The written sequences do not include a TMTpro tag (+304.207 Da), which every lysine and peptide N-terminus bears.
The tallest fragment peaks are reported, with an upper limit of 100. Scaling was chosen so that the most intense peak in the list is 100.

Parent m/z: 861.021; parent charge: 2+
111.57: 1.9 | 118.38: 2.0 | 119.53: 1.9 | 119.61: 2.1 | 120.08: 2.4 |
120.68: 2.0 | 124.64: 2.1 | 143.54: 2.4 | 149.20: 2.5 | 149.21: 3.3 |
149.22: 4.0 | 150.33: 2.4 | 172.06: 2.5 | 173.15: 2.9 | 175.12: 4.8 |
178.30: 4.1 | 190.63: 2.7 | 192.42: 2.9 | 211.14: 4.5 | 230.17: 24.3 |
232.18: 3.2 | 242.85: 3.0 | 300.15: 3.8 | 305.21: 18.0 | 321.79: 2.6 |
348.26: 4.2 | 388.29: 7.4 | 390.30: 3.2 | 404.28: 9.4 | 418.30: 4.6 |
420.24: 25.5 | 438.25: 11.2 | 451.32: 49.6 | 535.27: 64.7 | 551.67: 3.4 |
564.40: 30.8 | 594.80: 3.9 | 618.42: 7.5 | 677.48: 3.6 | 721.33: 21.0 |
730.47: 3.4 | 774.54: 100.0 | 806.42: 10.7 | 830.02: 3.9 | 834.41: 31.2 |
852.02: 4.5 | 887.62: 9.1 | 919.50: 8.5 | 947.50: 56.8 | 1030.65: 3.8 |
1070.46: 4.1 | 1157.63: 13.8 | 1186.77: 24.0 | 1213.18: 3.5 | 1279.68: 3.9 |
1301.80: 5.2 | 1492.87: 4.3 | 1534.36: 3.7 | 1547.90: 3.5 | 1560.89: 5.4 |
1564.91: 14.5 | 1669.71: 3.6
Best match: DN[Deamidated]GELLPILK (confident)
Mods: deamidation on N2; Molecular formula: C66[13C]14H135N13[15N]4O23; Calculated monoisotopic mass: 1720.0268 Da; Bonds covered: 8 of 9; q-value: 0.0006; Protein: Glutaredoxin-3 (Glrx3, Q9CQM9); Taxon: Mus musculus; Neutral mass: 1720.027 Da
Peak labels: 211.14 is internal LP | 300.15 is internal GEL | 305.21 is whole tag | 420.24 is b1 | 451.32 is y1 | 535.27 is b2 | 564.40 is y2 | 677.48 is y3 | 721.33 is b4 | 774.54 is y4 | 806.42 is a5 | 834.41 is b5 | 887.62 is y5 | 919.50 is a6 | 947.50 is b6 | 1157.63 is b8 | 1186.77 is y8 | 1301.80 is y9

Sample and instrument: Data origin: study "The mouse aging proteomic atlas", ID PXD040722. Taxonomy: Mus musculus. Conditions of this sample: strain: C57BL/6J; genotype: wild type; mixed in run: ages 6, 15, 24 and 30 months. The digesting enzyme was trypsin. MS used: Orbitrap Fusion Lumos.